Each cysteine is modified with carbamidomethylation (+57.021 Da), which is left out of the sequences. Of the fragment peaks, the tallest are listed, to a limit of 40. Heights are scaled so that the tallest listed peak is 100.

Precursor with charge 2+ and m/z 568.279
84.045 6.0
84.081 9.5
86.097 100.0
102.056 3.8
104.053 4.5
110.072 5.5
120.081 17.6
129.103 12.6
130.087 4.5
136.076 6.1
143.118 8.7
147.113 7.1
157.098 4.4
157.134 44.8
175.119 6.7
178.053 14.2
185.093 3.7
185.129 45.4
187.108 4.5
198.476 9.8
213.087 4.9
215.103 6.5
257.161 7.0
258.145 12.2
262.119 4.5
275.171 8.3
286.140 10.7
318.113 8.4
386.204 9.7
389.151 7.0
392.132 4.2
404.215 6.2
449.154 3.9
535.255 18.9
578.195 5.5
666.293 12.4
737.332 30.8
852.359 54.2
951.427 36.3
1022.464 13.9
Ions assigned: y1 (147.113), y2 (275.171), y3 (404.215), y4 (535.255), y5 (666.293), y6 (737.332), y7 (852.359), y8 (951.427), y9 (1022.464), b2 (185.129), y1-H2O (129.103), y1-NH3 (130.087), y2-H2O (257.161), y2-NH3 (258.145), y3-H2O (386.204), a2 (157.134), internal VD-CO (187.108), internal VD (215.103), internal AVD (286.140), internal DAM (318.113), internal MEQ (389.151), internal MME (392.132), internal DAMM (449.154), imm(E-H2O) (84.045), imm(K-NH3) (84.081), imm(L/I) (86.097), imm(E) (102.056), imm(M) (104.053)
Peptide: LAVDAMMEQK
Match confidence: 99%
Alternatives: none
Mods: none
Formula: C47H82N12O16S2
Explained intensity: 84%
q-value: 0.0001
Precursor neutral mass: 1134.543 Da

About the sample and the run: This sample is of Schistosoma mansoni origin. Experimental condition: material: esophageal fragment; time: adult, 45 days after mouse infection. The digestion used trypsin.